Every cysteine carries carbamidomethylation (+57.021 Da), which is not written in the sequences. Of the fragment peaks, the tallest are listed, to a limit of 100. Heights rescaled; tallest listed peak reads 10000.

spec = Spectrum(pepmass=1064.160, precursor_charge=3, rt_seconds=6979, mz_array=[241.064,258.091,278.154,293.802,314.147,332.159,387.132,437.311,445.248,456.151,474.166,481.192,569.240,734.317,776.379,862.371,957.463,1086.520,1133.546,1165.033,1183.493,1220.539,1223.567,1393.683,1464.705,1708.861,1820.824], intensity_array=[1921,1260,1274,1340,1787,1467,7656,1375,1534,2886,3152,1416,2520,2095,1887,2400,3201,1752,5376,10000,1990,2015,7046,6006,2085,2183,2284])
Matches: {"CPESLFQPSFLGM[+15.9949]ESAGIHETTYNSIMK": "90%"}
Modifications: oxidation on M13
Calculated monoisotopic mass: 3189.4457 Da
Intensity explained: 76%
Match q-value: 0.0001
Observed mass: 3189.458 Da
Residues the ladder does not order: C1-P2, L5-F6, P8-E14, G17-I18, T21-I26, M27-K28
Annotation:
mz,ion
1165.033,y21²⁺
387.132,b3
1223.567,y10
1393.683,y12
957.463,y8
474.166,b4
456.151,b4-H2O
569.240,b5-H2O
862.371,b7
734.317,b6
1464.705,y13
1220.539,y22-NH3²⁺
776.379,y14²⁺
314.147,int. PSF-H2O
1086.520,y9
332.159,int. PSF
278.154,y2
258.091,b2

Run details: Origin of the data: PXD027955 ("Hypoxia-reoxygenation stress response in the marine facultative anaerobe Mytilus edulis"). This sample is of Mytilus edulis origin. Conditions of this sample: material: digestive gland mitochondria; extract: phosphoprotein enrichment; treatment: hypoxia-reoxygenation (10 min anoxia, 15 min reoxygenation). The sample was digested using trypsin. Instrument of acquisition: Q Exactive.